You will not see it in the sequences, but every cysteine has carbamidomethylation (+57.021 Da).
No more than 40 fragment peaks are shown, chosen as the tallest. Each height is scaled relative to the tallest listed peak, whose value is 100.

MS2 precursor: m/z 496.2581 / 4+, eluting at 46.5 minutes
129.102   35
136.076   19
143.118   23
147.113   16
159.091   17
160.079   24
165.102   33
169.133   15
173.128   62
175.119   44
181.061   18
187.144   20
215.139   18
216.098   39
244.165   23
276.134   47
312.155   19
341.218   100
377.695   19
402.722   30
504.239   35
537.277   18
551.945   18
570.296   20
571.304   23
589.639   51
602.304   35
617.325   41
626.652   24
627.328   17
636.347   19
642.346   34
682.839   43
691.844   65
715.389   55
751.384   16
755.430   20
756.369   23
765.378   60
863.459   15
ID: SQLEEGREVLSHLQ(deam)AQ(deam)R, moderate, 80%
Precursor neutral mass: 1981.003 Da
Peak identities:
m/z 589.639: y15+++
m/z 175.119: y1+
m/z 617.325: y5+
m/z 216.098: b2+
m/z 504.239: y4+
m/z 312.155: b3-NH3+
m/z 377.695: y6++
m/z 551.945: y14+++

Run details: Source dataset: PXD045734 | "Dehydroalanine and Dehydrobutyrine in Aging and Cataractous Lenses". Source organism: Homo sapiens. Experimental condition: material: lens fiber cells; extract: urea-insoluble fraction; lens region: outer nucleus. Digestion protease: trypsin. Peptides were fragmented with HCD and the spectra were recorded on Q Exactive.